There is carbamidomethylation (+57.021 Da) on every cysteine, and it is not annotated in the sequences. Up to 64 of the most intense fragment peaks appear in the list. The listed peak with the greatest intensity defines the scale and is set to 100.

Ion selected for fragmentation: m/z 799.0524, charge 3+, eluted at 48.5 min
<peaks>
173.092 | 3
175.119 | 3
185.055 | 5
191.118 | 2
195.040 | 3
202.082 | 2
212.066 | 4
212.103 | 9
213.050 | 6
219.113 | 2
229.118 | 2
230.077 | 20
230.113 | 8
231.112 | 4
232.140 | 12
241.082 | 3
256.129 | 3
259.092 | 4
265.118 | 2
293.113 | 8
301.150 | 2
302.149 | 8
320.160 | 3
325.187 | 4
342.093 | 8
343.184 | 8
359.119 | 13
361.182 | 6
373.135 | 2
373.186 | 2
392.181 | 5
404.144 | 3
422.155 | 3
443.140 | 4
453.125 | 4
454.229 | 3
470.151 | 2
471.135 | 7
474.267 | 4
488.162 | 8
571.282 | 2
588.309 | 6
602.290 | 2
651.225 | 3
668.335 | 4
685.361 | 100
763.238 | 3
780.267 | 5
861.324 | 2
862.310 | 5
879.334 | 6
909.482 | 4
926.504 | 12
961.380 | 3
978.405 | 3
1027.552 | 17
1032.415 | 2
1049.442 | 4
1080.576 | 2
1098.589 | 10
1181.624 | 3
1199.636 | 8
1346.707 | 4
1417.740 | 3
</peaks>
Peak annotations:
- y6, 685.361
- b2, 230.077
- y9, 1027.552
- b3, 359.119
- y2, 232.140
- y8, 926.504
- y10, 1098.589
- internal PN, 212.103
- b4, 488.162
- y6²⁺, 343.184
- b3-NH3, 342.093
- internal TQ, 230.113
- internal AFT-H2O, 302.149
- y11, 1199.636
- internal EY, 293.113
- b4-NH3, 471.135
- b7, 879.334
- y3, 361.182
- b2-NH3, 213.050
- y5, 588.309
- b6, 780.267
- b7-NH3, 862.310
- internal YEV, 392.181
- internal IPN, 325.187
- internal EE, 259.092
- y12, 1346.707
- y6-NH3, 668.335
- b9, 1049.442
- y4, 474.267
- y8-NH3, 909.482
- b2-H2O, 212.066
- internal EEY, 422.155
- y1, 175.119
- b8, 978.405
- internal PNIE, 454.229
- b6-NH3, 763.238
- y13, 1417.740
- b5, 651.225
- internal TA, 173.092
- internal AFT, 320.160
- internal EEY-H2O, 404.144
- y11-H2O, 1181.624
- b8-NH3, 961.380
- internal EE-H2O, 241.082
- y10-H2O, 1080.576
- internal AF, 219.113
- y5-NH3, 571.282
- a2, 202.082
- b9-NH3, 1032.415
- b4-H2O, 470.151
- internal EY-CO, 265.118
- internal EV, 229.118
- internal AF-CO, 191.118
- internal NEE, 373.135
- internal ATQ, 301.150
- b7-H2O, 861.324
Match: DNEEYEVVAFTATQIPNIEGR - 98%
Share of listed intensity explained: 93%
Backbone bonds with an ion: 18 of 20
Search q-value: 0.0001
Protein match: CobW/HypB/UreG nucleotide-binding domain-containing protein (COPRO5265_1089, B5Y9F3)
Residues: 24-44
Protein's organism: Coprothermobacter proteolyticus
Neutral mass: 2394.135 Da

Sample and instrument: A cellulose-degrading, methane-producing microbial consortium (SEM1b) enriched from a biogas reactor was grown on spruce cellulose and sampled over its life cycle at eight time points in triplicate flasks. Metaproteomics, with metatranscriptomics and metabolomics, was used to estimate absolute protein and RNA levels and protein-to-RNA ratios per population over time. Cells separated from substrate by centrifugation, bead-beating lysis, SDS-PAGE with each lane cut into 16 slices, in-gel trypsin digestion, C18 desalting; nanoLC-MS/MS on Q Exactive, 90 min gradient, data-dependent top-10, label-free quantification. Conditions of this sample: organism: SEM1b microbial consortium (Ruminiclostridium thermocellum, Coprothermobacter proteolyticus, Methanothermobacter thermautotrophicus and others); material: cells from culture; medium: spruce cellulose medium; time: 18 h. Digestion of the proteins employed trypsin. Acquisition details: instrument Q Exactive, fragmentation HCD.